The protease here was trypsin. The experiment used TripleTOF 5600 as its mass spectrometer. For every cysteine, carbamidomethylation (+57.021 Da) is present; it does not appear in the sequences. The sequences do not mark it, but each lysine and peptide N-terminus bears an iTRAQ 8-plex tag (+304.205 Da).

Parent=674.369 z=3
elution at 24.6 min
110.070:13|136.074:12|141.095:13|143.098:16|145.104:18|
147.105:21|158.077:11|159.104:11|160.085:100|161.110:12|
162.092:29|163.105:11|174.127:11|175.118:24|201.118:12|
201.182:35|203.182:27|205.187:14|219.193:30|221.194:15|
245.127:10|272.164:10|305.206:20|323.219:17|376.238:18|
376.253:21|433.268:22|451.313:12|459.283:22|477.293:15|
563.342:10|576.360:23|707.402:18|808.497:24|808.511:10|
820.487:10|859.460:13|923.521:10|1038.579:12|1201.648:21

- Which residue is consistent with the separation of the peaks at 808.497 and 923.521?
  Here the gap is 115.024, a match for aspartate (D) with its residue mass of 115.027.

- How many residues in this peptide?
  Residues: 12.

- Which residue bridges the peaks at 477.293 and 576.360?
  Subtraction gives 99.067, which matches the residue mass of valine (V) (99.068).

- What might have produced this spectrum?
  ATVMLYDDSNKR, very strong

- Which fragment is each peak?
  * 175.118 = y1
* 808.497 = y4
* 576.360 = b3
* 459.283 = b2-H2O
* 376.253 = b1
* 707.402 = b4
* 477.293 = b2
* 136.074 = imm. Y
* 923.521 = y5
* 820.487 = b5